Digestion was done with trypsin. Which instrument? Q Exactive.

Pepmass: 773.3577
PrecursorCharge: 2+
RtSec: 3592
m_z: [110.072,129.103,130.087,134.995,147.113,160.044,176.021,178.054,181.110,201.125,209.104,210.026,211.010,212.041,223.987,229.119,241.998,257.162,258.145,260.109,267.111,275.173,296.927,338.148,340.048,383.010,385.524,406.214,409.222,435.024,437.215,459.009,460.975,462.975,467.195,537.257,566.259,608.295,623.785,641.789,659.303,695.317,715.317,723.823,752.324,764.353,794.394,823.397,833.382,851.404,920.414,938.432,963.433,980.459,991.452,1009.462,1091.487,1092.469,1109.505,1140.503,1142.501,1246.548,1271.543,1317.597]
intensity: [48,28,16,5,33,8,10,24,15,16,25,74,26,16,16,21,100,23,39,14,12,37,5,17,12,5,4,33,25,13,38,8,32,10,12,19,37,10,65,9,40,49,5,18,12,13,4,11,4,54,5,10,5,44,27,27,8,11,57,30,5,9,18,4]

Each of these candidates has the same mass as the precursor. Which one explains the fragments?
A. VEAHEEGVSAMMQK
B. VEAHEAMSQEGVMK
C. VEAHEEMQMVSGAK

It's A: VEAHEEGVSAMMQK.

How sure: firm, 99%
Matched peaks: 147.113 = y(1), 275.173 = y(2), 406.214 = y(3), 537.257 = y(4), 608.295 = y(5), 794.394 = y(7), 980.459 = y(9), 1109.505 = y(10), 623.785 = y(11)(2+), 1317.597 = y(12), 659.303 = y(12)(2+), 723.823 = y(13)(2+), 229.119 = b(2), 437.215 = b(4), 566.259 = b(5), 752.324 = b(7), 938.432 = b(9), 1009.462 = b(10), 1140.503 = b(11), 1271.543 = b(12), 129.103 = y(1)-18, 130.087 = y(1)-17, 257.162 = y(2)-18, 258.145 = y(2)-17, 963.433 = y(9)-17, 1091.487 = y(10)-18, 1092.469 = y(10)-17, 715.317 = y(13)-17(2+), 833.382 = b(8)-18, 920.414 = b(9)-18, 991.452 = b(10)-18, 201.125 = a(2), 409.222 = a(4), 764.353 = precursor-18(2+), 181.110 = internal-AH-28, 209.104 = internal-AH, 260.109 = internal-MQ, 267.111 = internal-HE, 338.148 = internal-EAH, 110.072 = H immonium